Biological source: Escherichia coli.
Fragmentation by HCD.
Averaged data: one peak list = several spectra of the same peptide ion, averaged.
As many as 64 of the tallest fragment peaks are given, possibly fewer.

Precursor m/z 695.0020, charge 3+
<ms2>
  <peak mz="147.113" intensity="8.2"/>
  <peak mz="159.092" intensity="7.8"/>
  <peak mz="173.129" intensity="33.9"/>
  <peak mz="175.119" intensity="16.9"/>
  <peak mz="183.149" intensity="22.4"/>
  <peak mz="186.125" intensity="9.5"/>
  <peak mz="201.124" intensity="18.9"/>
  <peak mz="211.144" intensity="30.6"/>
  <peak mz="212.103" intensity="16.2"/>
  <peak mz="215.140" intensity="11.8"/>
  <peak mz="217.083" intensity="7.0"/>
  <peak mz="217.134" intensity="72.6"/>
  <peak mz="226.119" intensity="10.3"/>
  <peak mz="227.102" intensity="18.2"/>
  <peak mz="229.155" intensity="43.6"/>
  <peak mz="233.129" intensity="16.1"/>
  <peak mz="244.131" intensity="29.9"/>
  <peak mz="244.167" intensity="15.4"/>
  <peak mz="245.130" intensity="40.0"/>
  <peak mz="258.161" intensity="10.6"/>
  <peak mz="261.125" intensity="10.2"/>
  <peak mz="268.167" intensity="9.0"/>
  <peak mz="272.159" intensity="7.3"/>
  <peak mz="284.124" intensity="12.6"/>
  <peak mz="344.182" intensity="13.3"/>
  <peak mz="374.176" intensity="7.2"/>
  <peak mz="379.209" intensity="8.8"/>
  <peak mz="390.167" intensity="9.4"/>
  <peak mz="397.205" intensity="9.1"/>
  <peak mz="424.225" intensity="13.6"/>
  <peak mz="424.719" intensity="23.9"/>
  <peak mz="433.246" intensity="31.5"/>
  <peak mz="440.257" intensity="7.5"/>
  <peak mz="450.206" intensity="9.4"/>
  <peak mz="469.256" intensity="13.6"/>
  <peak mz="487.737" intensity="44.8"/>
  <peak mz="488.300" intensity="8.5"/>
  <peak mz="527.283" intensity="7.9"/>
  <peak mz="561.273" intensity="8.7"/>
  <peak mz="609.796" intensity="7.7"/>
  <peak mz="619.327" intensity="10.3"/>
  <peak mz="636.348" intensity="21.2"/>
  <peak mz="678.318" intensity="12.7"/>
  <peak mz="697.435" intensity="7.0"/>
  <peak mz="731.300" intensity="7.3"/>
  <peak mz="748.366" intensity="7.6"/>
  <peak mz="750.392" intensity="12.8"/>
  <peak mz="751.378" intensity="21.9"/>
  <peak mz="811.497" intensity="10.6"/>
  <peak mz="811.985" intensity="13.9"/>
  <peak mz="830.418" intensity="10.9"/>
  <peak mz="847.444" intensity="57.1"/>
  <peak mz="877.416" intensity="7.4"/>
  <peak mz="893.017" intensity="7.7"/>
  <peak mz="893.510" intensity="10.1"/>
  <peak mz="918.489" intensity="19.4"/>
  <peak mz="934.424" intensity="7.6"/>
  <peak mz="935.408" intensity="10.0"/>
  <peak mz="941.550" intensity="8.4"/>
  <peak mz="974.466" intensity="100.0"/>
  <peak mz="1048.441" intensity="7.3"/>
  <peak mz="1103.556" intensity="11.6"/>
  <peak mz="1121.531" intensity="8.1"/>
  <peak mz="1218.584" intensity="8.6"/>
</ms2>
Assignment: TVAFNTN[Deamidated]GEMVAPNGSIGFR
How sure: favoured, 75%
Could also be: TVAFN[Deamidated]TNGEMVAPNGSIGFR, outside chance, 15%
Same sequence; the site is what is uncertain.
Taxon: Escherichia coli
Ion assignments (best match): y8 = 847.444, a2 = 173.129, y6 = 636.348, y9 = 918.489, b2 = 201.124, y1 = 175.119, a3 = 244.167, y8++ = 424.225, y7 = 750.392, y8-NH3 = 830.418, y6-NH3 = 619.327, b9 = 935.408, int VAP = 268.167, y3 = 379.209, b10-H2O = 1048.441, b3 = 272.159